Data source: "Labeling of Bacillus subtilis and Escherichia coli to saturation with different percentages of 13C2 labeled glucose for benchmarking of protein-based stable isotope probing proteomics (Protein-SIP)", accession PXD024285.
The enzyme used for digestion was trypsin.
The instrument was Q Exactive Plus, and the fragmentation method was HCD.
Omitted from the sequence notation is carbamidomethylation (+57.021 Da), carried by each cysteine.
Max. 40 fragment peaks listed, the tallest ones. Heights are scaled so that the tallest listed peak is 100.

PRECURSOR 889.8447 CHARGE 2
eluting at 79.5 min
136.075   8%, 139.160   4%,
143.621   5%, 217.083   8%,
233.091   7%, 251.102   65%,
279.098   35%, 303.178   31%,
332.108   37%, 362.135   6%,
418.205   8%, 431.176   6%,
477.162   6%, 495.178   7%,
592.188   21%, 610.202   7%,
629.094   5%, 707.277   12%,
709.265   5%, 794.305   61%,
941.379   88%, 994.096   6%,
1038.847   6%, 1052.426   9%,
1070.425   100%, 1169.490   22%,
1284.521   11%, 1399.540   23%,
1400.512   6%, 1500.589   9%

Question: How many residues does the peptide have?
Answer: 15 residues in total.

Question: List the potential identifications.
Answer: N[+0.9840]YTDDVEFSCEDAGR, probability 98%

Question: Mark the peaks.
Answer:
- 136.075: imm. Y
- 217.083: int. TD
- 251.102: a2
- 279.098: b2
- 303.178: y3
- 332.108: int. TDD
- 362.135: b3-H2O
- 418.205: y4
- 431.176: int. TDDV
- 477.162: b4-H2O
- 495.178: b4
- 592.188: b5-H2O
- 610.202: b5
- 707.277: y6
- 709.265: b6
- 794.305: y7
- 941.379: y8
- 1052.426: y9-H2O
- 1070.425: y9
- 1169.490: y10
- 1284.521: y11
- 1399.540: y12
- 1500.589: y13

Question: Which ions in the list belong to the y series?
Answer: y3, y4, y6, y7, y8, y9, y10, y11, y12 and y13.